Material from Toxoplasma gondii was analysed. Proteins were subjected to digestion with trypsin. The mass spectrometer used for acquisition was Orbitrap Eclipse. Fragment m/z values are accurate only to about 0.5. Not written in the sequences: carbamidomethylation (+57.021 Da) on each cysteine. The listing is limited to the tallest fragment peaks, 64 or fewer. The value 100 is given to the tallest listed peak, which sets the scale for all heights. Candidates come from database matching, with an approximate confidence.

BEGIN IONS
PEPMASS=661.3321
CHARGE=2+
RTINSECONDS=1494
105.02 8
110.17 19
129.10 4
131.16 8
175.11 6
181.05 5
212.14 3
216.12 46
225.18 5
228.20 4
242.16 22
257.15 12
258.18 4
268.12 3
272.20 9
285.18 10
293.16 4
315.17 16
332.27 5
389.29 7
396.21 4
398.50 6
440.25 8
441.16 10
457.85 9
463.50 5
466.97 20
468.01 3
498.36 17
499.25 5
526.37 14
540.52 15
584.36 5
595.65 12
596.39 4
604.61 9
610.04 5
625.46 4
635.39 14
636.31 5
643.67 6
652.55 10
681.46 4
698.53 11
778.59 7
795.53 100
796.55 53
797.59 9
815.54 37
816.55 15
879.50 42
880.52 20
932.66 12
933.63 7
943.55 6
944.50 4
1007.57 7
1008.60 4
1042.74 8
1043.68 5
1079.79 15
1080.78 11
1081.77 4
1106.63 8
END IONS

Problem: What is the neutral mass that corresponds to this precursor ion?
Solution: The calculation (m/z − 1.00728) × 2 returns 1320.650 Da.

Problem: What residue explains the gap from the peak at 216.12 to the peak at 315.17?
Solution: The spacing of 99.05 matches valine (V), whose residue mass is 99.07.

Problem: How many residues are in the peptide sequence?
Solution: Its length is 11 residues.

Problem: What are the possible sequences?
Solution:
  SQVQPM[Oxidation]PYTVR [99%]

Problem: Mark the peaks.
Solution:
y1 +R: 175.11
y5: 635.39
y7 +PM[Oxidation]: 879.50
y7²⁺: 440.25
y8 +Q: 1007.57
y9 +V: 1106.63
b2 +SQ: 216.12
b3 +V: 315.17
y2-NH3: 257.15
prec-H2O²⁺: 652.55
y5 13C: 636.31
y7 13C: 880.52
y8 13C: 1008.60

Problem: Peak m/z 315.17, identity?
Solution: What appears at m/z 315.17 is b3, namely the first 3 residues (SQV), charge 1+.